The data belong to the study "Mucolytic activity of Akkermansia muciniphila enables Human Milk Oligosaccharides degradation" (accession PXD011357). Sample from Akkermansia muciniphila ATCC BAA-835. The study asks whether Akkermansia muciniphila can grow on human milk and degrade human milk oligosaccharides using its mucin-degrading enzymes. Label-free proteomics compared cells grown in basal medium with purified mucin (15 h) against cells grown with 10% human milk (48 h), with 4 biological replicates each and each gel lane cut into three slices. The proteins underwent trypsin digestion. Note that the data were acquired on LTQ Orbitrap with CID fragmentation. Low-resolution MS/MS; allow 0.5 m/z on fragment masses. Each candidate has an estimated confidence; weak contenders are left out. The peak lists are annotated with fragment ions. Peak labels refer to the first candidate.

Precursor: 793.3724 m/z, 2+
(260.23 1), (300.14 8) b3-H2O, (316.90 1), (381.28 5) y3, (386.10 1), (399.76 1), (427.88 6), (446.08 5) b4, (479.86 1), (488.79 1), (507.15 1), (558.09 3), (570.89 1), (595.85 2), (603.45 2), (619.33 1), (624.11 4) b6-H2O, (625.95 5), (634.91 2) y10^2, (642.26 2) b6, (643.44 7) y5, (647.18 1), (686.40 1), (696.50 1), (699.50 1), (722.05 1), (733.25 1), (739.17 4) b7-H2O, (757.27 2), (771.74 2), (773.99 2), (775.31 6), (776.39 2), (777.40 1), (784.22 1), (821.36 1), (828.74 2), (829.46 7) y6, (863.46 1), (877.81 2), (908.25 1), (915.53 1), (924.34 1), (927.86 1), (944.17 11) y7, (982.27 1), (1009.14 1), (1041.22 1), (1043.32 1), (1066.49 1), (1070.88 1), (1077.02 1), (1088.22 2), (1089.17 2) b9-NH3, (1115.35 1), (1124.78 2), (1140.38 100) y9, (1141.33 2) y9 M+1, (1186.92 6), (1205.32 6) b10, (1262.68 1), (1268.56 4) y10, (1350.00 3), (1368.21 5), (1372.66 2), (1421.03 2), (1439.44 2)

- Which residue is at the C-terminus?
  K, that is, lysine.

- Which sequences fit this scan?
  1) EGMQPVDWYVYAK (prob. 99%)

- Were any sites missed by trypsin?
  Missed sites: 0.